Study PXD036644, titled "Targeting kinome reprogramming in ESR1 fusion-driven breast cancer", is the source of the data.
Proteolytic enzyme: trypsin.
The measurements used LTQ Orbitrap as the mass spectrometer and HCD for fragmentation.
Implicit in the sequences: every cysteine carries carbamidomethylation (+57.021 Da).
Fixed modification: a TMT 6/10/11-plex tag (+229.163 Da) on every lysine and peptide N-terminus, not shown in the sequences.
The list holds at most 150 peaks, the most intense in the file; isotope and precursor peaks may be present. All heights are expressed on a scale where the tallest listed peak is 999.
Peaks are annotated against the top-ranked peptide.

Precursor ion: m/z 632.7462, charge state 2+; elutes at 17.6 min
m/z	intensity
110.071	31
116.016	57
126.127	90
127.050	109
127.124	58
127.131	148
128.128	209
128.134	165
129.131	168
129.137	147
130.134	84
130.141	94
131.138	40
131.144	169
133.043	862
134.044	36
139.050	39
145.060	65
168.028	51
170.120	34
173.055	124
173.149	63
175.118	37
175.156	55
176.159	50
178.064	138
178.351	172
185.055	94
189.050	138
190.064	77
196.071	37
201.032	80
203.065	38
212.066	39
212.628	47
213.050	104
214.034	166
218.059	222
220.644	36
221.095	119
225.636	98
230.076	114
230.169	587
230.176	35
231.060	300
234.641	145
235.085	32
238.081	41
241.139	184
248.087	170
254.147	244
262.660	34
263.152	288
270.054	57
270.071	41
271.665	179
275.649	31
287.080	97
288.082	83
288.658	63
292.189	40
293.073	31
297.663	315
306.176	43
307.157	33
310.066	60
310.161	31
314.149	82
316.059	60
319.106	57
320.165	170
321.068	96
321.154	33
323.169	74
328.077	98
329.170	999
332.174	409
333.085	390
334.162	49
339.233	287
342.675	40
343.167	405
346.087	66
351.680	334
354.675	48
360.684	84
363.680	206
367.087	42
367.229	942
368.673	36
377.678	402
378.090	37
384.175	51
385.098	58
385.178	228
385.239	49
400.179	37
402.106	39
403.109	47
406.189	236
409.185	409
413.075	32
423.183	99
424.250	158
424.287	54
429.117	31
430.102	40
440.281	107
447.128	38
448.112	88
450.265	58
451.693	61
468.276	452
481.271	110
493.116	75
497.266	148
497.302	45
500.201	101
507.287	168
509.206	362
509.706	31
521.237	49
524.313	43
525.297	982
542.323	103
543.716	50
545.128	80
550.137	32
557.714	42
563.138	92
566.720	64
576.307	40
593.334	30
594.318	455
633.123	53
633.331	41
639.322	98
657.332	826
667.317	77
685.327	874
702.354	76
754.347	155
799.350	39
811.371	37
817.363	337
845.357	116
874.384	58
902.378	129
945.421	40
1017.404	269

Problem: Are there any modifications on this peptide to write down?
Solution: No, there is none to report.

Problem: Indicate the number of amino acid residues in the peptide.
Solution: The peptide is 9 residues long.

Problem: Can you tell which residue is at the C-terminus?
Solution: That is aspartate (D).

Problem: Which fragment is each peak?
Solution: 248.087 (y2), 367.229 (b1), 468.276 (b2), 525.297 (b3), 685.327 (b4), 343.167 (b4^2+), 845.357 (b5), 423.183 (b5^2+), 902.378 (b6), 451.693 (b6^2+), 1017.404 (b7), 509.206 (b7^2+), 230.076 (y2-H2O), 231.060 (y2-NH3), 346.087 (y3-NH3), 403.109 (y4-NH3), 563.138 (y5-NH3), 450.265 (b2-H2O), 507.287 (b3-H2O), 667.317 (b4-H2O), 334.162 (b4-H2O^2+), 500.201 (b7-H2O^2+), 557.714 (b8-NH3^2+), 339.233 (a1), 440.281 (a2), 497.302 (a3), 657.332 (a4), 817.363 (a5), 874.384 (a6), 319.106 (internal TGC), 333.085 (internal CGD), 378.090 (internal GCC), 447.128 (internal CGDN), 493.116 (internal CCGD), 110.071 (immonium H), 133.043 (immonium C(cam)), 230.169 (cleaved tag), 126.127 (reporter), 127.124 (reporter), 127.131 (reporter), 128.128 (reporter), 128.134 (reporter), 129.131 (reporter), 129.137 (reporter), 130.134 (reporter), 130.141 (reporter), 131.138 (reporter), 131.144 (reporter), 134.044 (immonium C(cam) isotope), 509.706 (b7^2+ isotope)

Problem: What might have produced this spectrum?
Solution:
1) HTGCCGDND - very strong

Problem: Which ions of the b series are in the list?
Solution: b1, b2, b3, b4, b5, b6 and b7.